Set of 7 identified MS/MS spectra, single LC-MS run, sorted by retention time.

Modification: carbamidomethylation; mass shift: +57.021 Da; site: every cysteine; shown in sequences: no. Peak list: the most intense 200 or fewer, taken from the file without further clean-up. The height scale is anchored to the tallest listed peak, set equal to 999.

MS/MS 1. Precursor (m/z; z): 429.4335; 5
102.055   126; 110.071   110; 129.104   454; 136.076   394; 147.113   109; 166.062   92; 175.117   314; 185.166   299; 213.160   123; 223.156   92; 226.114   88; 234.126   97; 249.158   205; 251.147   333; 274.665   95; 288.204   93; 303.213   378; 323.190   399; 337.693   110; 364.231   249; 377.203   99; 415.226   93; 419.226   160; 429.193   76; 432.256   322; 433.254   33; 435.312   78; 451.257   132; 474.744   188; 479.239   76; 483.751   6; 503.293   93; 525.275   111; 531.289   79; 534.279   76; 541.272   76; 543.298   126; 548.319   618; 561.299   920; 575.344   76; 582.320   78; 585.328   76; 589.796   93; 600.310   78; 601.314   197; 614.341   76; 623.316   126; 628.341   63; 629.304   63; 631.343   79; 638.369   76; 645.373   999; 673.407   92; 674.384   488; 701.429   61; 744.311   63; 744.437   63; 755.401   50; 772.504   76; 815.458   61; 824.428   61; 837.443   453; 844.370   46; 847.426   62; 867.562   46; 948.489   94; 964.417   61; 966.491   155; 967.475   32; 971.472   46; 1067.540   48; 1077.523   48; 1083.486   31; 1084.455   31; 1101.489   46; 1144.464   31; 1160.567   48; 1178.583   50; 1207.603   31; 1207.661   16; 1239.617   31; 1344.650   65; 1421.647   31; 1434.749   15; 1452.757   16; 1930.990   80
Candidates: {"VILHLKEDQTEYIEEKR": "99%"}
PTMs: none; Bonds covered: 9 of 16; Order taken from the database: V1-I2, L3-Q9
Peaks accounted for: 561.299 y4, 674.384 y5, 837.443 y6, 136.076 immonium Y, 303.213 y2, 432.256 y3, 175.117 y1, 185.166 a2, 474.744 y7-H2O^2, 419.226 y6^2, 966.491 y7, 102.055 immonium E, 213.160 b2, 525.275 y8-H2O^2, 110.071 immonium H, 337.693 y5^2, 948.489 y7-H2O, 415.226 y3-NH3, 589.796 y9-NH3^2, 1930.990 y15, 534.279 y8^2, 1178.583 y9-NH3, 1067.540 y8, 1421.647 y11-H2O, 483.751 y7^2

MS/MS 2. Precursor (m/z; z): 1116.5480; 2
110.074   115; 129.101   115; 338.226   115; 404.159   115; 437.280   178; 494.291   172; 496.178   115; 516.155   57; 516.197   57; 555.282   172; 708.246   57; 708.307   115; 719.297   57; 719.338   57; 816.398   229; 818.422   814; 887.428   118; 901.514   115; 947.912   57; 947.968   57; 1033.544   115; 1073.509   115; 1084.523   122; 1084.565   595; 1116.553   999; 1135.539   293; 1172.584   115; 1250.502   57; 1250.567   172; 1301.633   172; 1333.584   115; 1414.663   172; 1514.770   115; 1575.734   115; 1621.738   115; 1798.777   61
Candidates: {"(-17.03)-QLIVGVNKM(+15.99)DSTEPPYSQAR": "90%"}
PTMs: cyclisation to pyroglutamate on the N-terminus and oxidation on M9; Bonds covered: 6 of 19; Order taken from the database: Q1-I3, V6-M9, S11-E13, P14-R20
Peaks accounted for: 1116.553 precursor^2, 818.422 y7, 1135.539 y10, 437.280 b4, 1250.567 y11, 494.291 b5, 1414.663 b13, 1575.734 y14-CH4SO, 1621.738 y14-H2O, 947.968 y17^2

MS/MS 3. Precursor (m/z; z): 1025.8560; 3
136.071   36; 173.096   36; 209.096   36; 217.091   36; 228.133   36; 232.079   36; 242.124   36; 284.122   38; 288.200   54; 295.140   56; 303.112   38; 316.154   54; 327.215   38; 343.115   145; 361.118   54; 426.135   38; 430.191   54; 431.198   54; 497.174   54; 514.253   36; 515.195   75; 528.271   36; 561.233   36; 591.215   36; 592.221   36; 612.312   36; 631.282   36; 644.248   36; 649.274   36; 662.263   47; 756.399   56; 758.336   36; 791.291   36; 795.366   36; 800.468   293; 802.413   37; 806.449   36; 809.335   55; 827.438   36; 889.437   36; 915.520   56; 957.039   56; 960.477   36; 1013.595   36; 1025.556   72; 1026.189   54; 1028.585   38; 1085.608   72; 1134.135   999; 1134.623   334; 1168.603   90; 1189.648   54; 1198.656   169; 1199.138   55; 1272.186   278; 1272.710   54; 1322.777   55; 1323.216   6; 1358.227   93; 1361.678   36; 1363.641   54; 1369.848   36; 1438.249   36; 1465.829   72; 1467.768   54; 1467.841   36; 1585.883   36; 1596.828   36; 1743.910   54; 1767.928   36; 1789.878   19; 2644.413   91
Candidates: {"EACATFEPGSIQYRPVGIALDTKGPEIR": "90%"}
PTMs: only the fixed ones; Bonds covered: 13 of 27; Order taken from the database: E1-A2, G9-S10, Q12-R14, P15-A19, L20-D21, T22-E26, I27-R28
Peaks accounted for: 1134.135 y21^2, 800.468 y7, 1272.186 y23^2, 1198.656 y22^2, 343.115 b3-H2O, 1358.227 y25^2, 2644.413 y24, 515.195 b5-H2O, 1085.608 y20^2, 1465.829 y14, 957.039 y17^2, 288.200 y2, 361.118 b3, 431.198 int FEPG, 1189.648 y22-H2O^2, 662.263 b6-H2O, 303.112 int ACA, 1028.585 y9, 173.096 a2, 791.291 b7-H2O, 1013.595 y18^2, 1438.249 y26^2

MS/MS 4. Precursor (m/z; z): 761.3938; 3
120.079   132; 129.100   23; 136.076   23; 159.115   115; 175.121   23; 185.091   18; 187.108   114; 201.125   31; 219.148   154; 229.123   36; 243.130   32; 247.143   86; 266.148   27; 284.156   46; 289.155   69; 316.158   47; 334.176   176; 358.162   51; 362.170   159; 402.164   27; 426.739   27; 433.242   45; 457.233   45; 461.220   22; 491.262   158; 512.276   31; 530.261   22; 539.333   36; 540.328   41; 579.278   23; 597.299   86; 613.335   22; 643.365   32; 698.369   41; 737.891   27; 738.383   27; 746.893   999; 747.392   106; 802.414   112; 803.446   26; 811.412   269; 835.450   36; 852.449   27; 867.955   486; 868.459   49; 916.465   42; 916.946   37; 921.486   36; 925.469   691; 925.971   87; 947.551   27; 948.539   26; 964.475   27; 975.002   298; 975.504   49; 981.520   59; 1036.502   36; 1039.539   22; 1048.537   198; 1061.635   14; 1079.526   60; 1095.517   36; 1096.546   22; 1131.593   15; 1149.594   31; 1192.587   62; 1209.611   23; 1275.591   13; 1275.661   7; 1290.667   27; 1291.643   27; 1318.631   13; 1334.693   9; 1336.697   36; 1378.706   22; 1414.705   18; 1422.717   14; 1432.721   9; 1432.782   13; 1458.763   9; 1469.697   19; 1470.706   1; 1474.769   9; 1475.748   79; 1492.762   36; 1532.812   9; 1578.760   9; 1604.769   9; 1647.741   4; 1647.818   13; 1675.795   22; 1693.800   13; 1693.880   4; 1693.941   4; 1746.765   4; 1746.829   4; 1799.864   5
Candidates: {"SVFVDLEPSVIDEVRTGTYR": "99%"}
PTMs: none; Bonds covered: 13 of 19; Order taken from the database: S1-V2, S9-V10, V14-R15, T16-Y19
Peaks accounted for: 746.893 y13^2, 925.469 y16^2, 867.955 y15^2, 975.002 y17^2, 811.412 y14^2, 1048.537 y18^2, 334.176 b3, 362.170 int FVD, 491.262 y8^2, 219.148 int VF-CO, 120.079 immonium F, 159.115 a2, 187.108 b2, 802.414 y14-H2O^2, 747.392 y13^2 iso1, 925.971 y16^2 iso1, 247.143 int VF, 597.299 y5, 1475.748 y13-NH3, 1192.587 y10-NH3, 1079.526 y9-NH3, 981.520 y8, 358.162 int DLE, 868.459 y15^2 iso1, 975.504 y17^2 iso1, 433.242 b4, 916.465 y16-H2O^2, 698.369 y12^2, 916.946 y16-NH3^2, 835.450 y7-NH3, 1492.762 y13, 426.739 y7^2, 737.891 y13-H2O^2, 1290.667 y11-H2O, 738.383 y13-NH3^2, 964.475 y8-NH3, 1209.611 y10, 136.076 immonium Y, 175.121 y1, 530.261 b5-H2O, 1378.706 y12-NH3, 1039.539 y18-H2O^2, 1096.546 y9, 185.091 int PS, 1474.769 y13-H2O, 1604.769 y14-NH3

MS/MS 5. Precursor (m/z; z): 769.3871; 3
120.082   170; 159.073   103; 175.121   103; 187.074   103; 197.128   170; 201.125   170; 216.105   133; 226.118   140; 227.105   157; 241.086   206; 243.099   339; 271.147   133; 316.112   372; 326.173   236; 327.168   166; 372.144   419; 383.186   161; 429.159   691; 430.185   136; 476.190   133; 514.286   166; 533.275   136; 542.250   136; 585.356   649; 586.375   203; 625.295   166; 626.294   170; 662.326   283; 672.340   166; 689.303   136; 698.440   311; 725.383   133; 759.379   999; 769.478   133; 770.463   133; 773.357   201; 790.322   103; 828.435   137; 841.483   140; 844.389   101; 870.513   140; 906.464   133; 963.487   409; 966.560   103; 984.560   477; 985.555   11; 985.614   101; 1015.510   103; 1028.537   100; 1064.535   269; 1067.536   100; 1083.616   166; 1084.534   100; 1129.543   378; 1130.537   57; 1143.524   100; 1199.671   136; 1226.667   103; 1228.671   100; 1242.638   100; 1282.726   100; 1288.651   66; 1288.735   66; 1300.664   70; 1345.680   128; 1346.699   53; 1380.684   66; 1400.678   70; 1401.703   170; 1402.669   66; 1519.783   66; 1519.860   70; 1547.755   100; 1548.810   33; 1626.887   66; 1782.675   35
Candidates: {"DAGLTVRDVSDLTGFPEMLGGR": "90%"}
PTMs: none; Bonds covered: 9 of 21; Order taken from the database: D1-A2, G3-D8, V9-D11, E17-G21
Peaks accounted for: 759.379 y7, 963.487 y9, 1129.543 b11, 662.326 y6, 1064.535 y10, 120.082 immonium F, 672.340 b13^2, 828.435 b8, 906.464 y8, 175.121 y1, 187.074 b2, 1242.638 b12, 1547.755 b15, 1400.678 b14, 1519.783 a15, 1130.537 b11 iso1

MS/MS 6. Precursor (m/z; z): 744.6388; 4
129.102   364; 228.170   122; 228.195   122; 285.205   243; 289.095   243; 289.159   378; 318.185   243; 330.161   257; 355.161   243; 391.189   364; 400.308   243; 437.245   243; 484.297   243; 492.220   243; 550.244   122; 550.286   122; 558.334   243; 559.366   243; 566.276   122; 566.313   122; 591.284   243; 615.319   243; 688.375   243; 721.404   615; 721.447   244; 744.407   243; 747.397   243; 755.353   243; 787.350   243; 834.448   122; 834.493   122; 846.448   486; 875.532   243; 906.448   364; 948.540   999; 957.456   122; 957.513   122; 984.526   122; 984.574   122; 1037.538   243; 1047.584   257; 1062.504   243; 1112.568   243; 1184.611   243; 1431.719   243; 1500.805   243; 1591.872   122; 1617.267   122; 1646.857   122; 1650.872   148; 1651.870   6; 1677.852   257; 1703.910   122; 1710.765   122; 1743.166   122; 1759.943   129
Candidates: {"LMEPVYLVEIQCPEQVVGGIYGVLNR": "90%"}
PTMs: only the fixed ones; Bonds covered: 9 of 25; Order taken from the database: M2-L7, V8-C12, P13-V16, G22-L24, N25-R26
Peaks accounted for: 948.540 y9, 721.404 y6, 846.448 b7, 289.159 y2, 1047.584 y10, 355.161 int PEQ, 484.297 y4-NH3, 558.334 y5, 1431.719 y25^2, 1500.805 y14, 834.493 y7

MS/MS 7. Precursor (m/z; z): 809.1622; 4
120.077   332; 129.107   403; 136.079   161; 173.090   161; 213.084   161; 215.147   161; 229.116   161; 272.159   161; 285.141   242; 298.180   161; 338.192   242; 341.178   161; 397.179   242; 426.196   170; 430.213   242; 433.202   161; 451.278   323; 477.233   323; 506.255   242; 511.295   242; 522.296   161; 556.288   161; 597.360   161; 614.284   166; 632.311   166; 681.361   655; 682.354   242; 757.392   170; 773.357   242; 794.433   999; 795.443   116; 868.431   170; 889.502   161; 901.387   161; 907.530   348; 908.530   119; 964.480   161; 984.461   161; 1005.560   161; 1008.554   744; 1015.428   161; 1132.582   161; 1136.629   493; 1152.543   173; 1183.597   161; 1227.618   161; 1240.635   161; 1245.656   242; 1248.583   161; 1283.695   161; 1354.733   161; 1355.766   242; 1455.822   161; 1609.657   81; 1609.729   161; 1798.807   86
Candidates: {"NGLSFLETSALDSTNVETAFQTILTEIYR": "90%"}
PTMs: none; Bonds covered: 8 of 28; Order taken from the database: N1-D12, S13-T18, T25-R29
Peaks accounted for: 794.433 y6, 1008.554 y8, 681.361 y5, 1136.629 y9, 907.530 y7, 477.233 int SFLE, 136.079 immonium Y, 272.159 int SAL, 341.178 y5^2, 889.502 y7-H2O, 1248.583 b12, 1283.695 y10, 1354.733 y11, 908.530 y7 iso1, 795.443 y6 iso1

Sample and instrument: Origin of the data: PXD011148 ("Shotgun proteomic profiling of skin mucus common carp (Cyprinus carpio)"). Organism: Cyprinus carpio. Conditions of this sample: material: skin mucus; treatment: Ichthyophthirius multifiliis exposure by cohabitation; time: 9 days post-exposure; group: exposed 9 days. Protein cleavage by trypsin. For these measurements the instrument was TripleTOF 5600.